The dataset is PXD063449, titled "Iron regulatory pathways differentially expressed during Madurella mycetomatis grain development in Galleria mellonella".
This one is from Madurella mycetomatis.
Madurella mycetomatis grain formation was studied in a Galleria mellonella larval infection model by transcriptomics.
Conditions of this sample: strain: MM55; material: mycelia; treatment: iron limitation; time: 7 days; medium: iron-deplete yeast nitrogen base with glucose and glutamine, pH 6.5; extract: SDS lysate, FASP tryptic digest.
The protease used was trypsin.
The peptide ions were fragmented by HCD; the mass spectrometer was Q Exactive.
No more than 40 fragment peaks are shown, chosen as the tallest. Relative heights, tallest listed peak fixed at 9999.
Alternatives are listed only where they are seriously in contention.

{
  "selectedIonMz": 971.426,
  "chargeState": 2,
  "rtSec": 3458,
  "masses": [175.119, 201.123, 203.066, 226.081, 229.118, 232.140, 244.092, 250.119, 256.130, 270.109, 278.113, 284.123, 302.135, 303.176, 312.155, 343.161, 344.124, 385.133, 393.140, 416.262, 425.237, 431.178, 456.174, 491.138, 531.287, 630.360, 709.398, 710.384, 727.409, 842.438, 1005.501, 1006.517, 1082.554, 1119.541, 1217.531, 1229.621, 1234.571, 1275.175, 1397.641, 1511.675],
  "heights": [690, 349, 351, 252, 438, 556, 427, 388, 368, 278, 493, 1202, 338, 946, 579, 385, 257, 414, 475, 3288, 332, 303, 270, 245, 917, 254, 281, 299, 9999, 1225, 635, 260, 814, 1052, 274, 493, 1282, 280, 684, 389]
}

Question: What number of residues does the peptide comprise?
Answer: Peptide length = 17 residues.

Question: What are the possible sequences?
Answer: DSVENYDNYDPVDLAGR
Reliability: very high, 99%

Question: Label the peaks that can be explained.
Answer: 175.119 (y1); 232.140 (y2); 303.176 (y3); 416.262 (y4); 531.287 (y5); 630.360 (y6); 727.409 (y7); 842.438 (y8); 1005.501 (y9); 1119.541 (y10); 1234.571 (y11); 1397.641 (y12); 1511.675 (y13); 203.066 (b2); 302.135 (b3); 431.178 (b4); 709.398 (y7-H2O); 710.384 (y7-NH3); 1217.531 (y11-NH3); 284.123 (b3-H2O); 201.123 (internal-VE-CO); 226.081 (internal-EN-H2O); 229.118 (internal-VE); 244.092 (internal-EN); 250.119 (internal-NY-CO); 278.113 (internal-NY); 312.155 (internal-DPV); 343.161 (internal-VEN); 393.140 (internal-NYD); 425.237 (internal-PVDL)